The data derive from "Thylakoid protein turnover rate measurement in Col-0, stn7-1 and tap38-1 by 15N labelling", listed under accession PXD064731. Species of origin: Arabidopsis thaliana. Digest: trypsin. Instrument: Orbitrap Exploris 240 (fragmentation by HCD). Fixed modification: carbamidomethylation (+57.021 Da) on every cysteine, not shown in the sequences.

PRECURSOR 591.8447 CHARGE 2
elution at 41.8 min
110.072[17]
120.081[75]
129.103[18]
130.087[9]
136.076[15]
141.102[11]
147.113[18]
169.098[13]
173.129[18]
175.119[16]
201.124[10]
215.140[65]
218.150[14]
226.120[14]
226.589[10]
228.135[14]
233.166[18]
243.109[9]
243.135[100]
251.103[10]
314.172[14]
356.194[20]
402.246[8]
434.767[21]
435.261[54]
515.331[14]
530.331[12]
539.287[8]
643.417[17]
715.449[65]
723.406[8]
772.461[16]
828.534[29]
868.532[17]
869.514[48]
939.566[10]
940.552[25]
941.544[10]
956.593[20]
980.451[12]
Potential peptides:
#1 LEAPQ[Deamidated]LAQIAK | 95%
Molecular formula: C53H91N13O17
Precursor error: +7.8 ppm
Matched intensity: 50%
Bonds covered: 7 of 10
Protein match: ATP synthase subunit delta, chloroplastic (ATPD, Q9SSS9)
Species: Arabidopsis thaliana
Explained peaks: y1-H2O at 129.10, y1-NH3 at 130.09, internal AP-CO at 141.10, y1 at 147.11, internal AP at 169.10, y2-NH3 at 201.12, a2 at 215.14, y2 at 218.15, b2 at 243.14, b3 at 314.17, y8²⁺ at 435.26, y5 at 530.33, internal PQ[Deamidated]LAQ at 539.29, y6 at 643.42, y7 at 772.46, y8 at 869.51, y9 at 940.55